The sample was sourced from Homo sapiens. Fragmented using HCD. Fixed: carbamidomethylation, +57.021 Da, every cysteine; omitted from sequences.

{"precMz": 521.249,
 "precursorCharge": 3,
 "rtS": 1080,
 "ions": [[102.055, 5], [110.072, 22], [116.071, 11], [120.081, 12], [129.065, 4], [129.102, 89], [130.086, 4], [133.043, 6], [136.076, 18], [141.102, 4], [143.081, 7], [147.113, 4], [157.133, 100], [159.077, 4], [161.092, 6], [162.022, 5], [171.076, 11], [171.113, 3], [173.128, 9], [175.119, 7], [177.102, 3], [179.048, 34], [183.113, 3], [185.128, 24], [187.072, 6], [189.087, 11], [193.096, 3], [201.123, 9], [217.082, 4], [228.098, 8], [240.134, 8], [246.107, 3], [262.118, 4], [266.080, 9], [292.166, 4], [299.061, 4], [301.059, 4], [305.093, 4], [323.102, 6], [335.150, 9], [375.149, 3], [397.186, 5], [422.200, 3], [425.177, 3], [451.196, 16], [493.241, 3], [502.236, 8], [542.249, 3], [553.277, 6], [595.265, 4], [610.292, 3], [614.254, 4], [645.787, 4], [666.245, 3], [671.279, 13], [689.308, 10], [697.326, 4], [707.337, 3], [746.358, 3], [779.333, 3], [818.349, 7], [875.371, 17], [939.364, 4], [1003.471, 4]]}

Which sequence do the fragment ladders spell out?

Since the precursor at m/z 521.249 has charge 3+, its neutral mass is 1560.725 Da.

y series | from C-terminus | start H2O + H+ (19.018):
y1 179.048: +160.030 = C(+57.02)
y2 266.080: +87.032 = S
y3 323.102: +57.022 = G
y4 451.196: +128.094 = K
y5 614.254: +163.058 = Y
y6 671.279: +57.025 = G
y7 818.349: +147.070 = F
y8 875.371: +57.022 = G
y9 1003.471: +128.100 = K
From the end of the y ladder to the whole peptide (MH+): 558.26 = residues left unassigned

Reading, N- to C-terminus: [558.26]KGFGYKGSC (unresolved stretches are given as masses).

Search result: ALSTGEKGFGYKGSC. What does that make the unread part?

Gap 558.26 -> ALSTGE (558.265)
Peptide mass: 1560.724 Da (calculated).

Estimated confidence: high, 99%
What each peak is: 102.055 E immonium; 120.081 F immonium; 133.043 C(cam) immonium; 136.076 Y immonium; 157.133 a2; 159.077 int TG; 161.092 int ST-28; 171.076 int ST-18; 173.128 int LS-28; 179.048 y1; 183.113 int LS-18; 185.128 b2; 187.072 int GE; 189.087 int ST; 201.123 int LS; 228.098 int STG-18; 246.107 int STG; 262.118 int GFG; 266.080 y2; 292.166 int YK; 305.093 y3-18; 323.102 y3; 375.149 int STGE; 451.196 y4; 502.236 y9(2+); 595.265 y11(2+); 614.254 y5; 645.787 y12(2+); 671.279 y6; 689.308 y13(2+); 818.349 y7; 875.371 y8; 1003.471 y9